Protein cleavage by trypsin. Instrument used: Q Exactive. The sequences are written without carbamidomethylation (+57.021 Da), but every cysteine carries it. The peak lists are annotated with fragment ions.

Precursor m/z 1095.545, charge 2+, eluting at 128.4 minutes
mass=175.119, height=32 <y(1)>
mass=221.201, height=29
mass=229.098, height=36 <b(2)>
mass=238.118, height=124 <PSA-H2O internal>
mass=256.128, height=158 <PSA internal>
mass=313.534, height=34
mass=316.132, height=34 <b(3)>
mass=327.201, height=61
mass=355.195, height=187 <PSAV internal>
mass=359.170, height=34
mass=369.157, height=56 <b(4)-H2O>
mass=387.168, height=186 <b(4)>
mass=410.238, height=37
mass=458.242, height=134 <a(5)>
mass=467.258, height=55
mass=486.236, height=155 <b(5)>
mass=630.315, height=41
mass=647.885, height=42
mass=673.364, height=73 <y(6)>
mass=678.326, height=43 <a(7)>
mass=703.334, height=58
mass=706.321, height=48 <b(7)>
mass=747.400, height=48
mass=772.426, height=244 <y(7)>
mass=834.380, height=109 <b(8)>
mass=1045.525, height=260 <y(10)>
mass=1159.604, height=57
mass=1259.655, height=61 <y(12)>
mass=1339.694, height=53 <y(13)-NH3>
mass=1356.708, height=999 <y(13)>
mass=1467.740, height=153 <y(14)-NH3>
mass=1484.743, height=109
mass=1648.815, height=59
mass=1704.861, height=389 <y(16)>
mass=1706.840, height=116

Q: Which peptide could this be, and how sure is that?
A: {"MPSAVGYQPTLGTDVGALQER": 0.99}

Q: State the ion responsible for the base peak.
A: m/z 1356.708 is due to y(13), that is, the last 13 residues (PTLGTDVGALQER), charge 1+.

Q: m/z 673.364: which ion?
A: m/z 673.364 is assigned as y(6), that is, the last 6 residues (GALQER), charge 1+.

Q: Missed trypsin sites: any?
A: There are none.